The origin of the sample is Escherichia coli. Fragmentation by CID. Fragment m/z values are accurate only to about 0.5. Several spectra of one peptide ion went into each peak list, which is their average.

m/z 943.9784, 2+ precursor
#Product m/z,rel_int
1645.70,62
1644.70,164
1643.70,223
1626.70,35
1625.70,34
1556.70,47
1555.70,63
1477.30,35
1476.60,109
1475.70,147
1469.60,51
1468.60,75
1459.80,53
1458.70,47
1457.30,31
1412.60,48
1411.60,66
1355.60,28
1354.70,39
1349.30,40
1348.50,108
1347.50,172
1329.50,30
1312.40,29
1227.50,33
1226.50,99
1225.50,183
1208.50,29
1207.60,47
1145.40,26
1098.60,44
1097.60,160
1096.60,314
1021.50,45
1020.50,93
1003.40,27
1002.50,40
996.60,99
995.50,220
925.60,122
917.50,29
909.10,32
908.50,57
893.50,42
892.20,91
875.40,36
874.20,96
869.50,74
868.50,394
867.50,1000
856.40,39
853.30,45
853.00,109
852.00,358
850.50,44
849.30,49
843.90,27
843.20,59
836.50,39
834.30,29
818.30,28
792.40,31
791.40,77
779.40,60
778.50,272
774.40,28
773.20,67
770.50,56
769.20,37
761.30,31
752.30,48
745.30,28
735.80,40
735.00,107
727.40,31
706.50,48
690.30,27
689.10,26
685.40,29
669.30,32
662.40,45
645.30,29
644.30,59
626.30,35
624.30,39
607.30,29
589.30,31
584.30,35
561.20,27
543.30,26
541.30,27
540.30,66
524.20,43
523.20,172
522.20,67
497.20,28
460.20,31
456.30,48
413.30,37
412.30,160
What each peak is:
y4 412.30
y5 540.30
y6 669.30
y7 770.50
y8 867.50
y9 995.50
y10 1096.60
y11 1225.50
y12 1354.70
y14++ 735.00
y15++ 778.50
y16++ 852.00
y17++ 908.50
b7 662.40
b8 791.40
b10 1020.50
b13 1347.50
b14 1475.70
b16 1643.70
y5-NH3 523.20
y11-H2O 1207.60
b7-H2O 644.30
b10-H2O 1002.50
b14-NH3 1458.70
b16-H2O 1625.70
y4 M+1 413.30
y5-NH3 M+1 524.20
y5 M+1 541.30
b8 M+1 792.40
y8 M+1 868.50
y9 M+1 996.60
b10 M+1 1021.50
y10 M+1 1097.60
y11-H2O M+1 1208.50
y11 M+1 1226.50
b13 M+1 1348.50
y12 M+1 1355.60
b14-NH3 M+1 1459.80
b14 M+1 1476.60
b16 M+1 1644.70
Plausible peptides:
* ALFSGGEETKPTEQPAPK, probability 0.99
PTMs: none
Molecular formula: C83H131N21O29
Theoretical neutral mass: 1885.9422 Da
Matched intensity: 67%
Protein's organism: Escherichia coli
Residues the ladder does not order: P15-A16, P17-K18